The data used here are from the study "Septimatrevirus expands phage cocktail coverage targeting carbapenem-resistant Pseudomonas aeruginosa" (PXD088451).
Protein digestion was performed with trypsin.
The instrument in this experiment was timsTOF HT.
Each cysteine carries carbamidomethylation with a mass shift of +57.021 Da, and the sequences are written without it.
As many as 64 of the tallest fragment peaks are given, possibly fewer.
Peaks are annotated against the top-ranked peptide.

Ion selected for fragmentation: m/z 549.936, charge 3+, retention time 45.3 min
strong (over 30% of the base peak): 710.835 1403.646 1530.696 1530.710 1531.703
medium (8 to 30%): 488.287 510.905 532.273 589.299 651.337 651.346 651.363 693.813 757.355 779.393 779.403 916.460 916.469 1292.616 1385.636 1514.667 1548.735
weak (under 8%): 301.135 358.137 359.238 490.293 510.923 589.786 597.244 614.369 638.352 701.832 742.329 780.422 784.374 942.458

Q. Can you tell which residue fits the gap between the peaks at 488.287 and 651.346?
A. The distance between the peaks is 163.059, which fits the residue mass of tyrosine (Y), 163.063.

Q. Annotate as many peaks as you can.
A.
y3 +LAR 359.24
y4 +E 488.29
y5 +Y 651.35
y6 +Q 779.40
y7 +H 916.46
y8^2+ +F 532.27
y9^2+ +N 589.30
y10 +D 1292.62
y11^2+ +Q 710.84
y12 +Q 1548.74
b11^2+ 701.83
y11-NH3 1403.65
y12-H2O 1530.71
y12-NH3 1531.70
b11-NH3 1385.64
int(QDN) 358.14

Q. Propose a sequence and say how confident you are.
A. VQQDNFHQYELAR - confident, 99%